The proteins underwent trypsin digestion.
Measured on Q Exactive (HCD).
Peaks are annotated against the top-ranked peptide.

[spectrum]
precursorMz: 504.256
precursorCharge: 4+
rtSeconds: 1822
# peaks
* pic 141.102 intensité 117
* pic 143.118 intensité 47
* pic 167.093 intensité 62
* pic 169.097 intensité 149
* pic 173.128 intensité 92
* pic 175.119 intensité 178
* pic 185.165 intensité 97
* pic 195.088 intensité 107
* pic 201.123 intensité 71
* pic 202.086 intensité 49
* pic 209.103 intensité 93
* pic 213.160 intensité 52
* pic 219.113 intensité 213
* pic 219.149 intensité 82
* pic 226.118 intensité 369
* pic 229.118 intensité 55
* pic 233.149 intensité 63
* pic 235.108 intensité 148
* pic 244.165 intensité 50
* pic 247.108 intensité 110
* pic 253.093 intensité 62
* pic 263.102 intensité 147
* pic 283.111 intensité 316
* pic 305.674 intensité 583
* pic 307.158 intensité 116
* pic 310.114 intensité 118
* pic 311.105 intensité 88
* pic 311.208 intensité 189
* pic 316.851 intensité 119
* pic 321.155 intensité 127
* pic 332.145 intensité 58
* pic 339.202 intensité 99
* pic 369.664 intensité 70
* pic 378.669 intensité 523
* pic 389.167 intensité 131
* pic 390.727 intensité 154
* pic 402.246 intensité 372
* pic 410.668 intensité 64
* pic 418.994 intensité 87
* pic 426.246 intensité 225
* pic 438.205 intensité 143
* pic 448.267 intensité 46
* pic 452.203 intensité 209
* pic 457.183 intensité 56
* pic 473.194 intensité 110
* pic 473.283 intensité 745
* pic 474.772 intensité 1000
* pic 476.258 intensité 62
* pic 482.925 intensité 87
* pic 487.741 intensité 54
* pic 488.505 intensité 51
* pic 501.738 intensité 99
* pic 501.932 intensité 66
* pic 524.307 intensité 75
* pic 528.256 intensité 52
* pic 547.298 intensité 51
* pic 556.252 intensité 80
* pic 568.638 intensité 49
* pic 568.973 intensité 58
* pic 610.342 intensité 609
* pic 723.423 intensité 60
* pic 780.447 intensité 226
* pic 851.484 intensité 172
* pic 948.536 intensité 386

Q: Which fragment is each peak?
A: 175.12 -> y1 +R, 402.25 -> y4 +GGL, 473.28 -> y5 +A, 610.34 -> y6 +H, 305.67 -> y6++, 723.42 -> y7 +I, 780.45 -> y8 +G, 390.73 -> y8++, 851.48 -> y9 +A, 426.25 -> y9++, 948.54 -> y10 +P, 474.77 -> y10++, 316.85 -> y10+++, 524.31 -> y11++ +V, 482.93 -> y14+++ +HDF, 501.93 -> y15+++ +G, 568.64 -> y17+++ +TV, 311.11 -> b2 +M[Oxidation]Y, 410.67 -> b7++, 247.11 -> b2-CH4SO, 283.11 -> a2, 141.10 -> PA-CO internal, 167.09 -> GH-CO internal, 169.10 -> PA internal, 173.13 -> TV-CO internal, 195.09 -> GH internal, 201.12 -> TV internal, 209.10 -> HA internal, 226.12 -> PAG internal, 235.11 -> DF-CO internal, 253.09 -> HD internal, 263.10 -> DF internal, 310.11 -> GHD internal, 339.20 -> PAGI internal, 457.18 -> GHDF internal, 476.26 -> PAGIH internal, 547.30 -> PAGIHA internal, 568.97 -> y17+++ 13C

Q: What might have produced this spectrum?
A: M[Oxidation]YTVGHDFVPAGIHAGGLR
ID confidence: almost certain